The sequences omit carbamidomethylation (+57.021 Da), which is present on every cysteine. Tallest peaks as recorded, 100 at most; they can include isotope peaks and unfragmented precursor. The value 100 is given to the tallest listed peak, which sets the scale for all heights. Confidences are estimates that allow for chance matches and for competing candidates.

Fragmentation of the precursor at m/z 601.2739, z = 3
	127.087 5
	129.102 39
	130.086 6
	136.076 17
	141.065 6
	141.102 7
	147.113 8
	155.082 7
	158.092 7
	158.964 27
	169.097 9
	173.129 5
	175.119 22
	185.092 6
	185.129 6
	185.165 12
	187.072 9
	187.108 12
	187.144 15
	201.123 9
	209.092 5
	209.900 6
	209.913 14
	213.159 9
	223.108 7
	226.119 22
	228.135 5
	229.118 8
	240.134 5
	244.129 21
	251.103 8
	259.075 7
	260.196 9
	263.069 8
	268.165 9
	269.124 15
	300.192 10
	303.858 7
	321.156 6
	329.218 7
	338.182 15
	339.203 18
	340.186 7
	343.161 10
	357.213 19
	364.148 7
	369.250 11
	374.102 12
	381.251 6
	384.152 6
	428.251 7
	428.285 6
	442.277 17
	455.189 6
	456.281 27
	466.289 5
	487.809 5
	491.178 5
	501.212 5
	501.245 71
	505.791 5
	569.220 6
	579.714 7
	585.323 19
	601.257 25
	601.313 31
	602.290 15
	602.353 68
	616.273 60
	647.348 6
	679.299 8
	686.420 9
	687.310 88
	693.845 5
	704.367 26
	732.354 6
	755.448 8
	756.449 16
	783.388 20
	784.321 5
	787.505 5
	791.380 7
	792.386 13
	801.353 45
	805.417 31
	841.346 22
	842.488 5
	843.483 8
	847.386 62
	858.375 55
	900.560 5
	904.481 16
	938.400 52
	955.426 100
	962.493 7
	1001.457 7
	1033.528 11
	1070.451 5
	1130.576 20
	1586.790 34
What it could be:
- DKLVEM(ox)DPGNADYYR (98%)
Mods: oxidation on M6 | Calculated mass: 1800.7989 Da | Cleavages seen: 13 of 14 | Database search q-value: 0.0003 | Protein: ABC uptake transporter, substrate-binding protein (mntA, A0A060HRB6)
Labelled peaks: 175.12 [y1], 338.18 [y2], 501.25 [y3], 616.27 [y4], 687.31 [y5], 801.35 [y6], 858.38 [y7], 955.43 [y8], 1070.45 [y9], 244.13 [b2], 357.21 [b3], 456.28 [b4], 585.32 [b5], 732.35 [b6], 847.39 [b7], 1001.46 [b9], 158.09 [y1-NH3], 321.16 [y2-NH3], 784.32 [y6-NH3], 841.35 [y7-NH3], 938.40 [y8-NH3], 226.12 [b2-H2O], 339.20 [b3-H2O], 340.19 [b3-NH3], 783.39 [b7-CH4SO], 329.22 [a3], 428.29 [a4], 704.37 [a6], 127.09 [internal-PG-CO], 155.08 [internal-PG], 185.17 [internal-LV-CO], 187.07 [internal-AD], 201.12 [internal-VE-CO], 213.16 [internal-LV], 229.12 [internal-VE], 263.07 [internal-M(ox)D], 269.12 [internal-PGN], 384.15 [internal-DPGN], 455.19 [internal-PGNAD], 491.18 [internal-VEM(ox)D], 136.08 [Y immonium]

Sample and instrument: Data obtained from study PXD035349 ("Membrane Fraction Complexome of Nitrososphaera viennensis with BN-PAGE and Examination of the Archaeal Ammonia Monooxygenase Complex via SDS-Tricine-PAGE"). Species sampled: Nitrososphaera viennensis EN76. Cleaved with trypsin. Instrument | Q Exactive HF. Charge deconvolution was applied to those fragments whose charge was readable.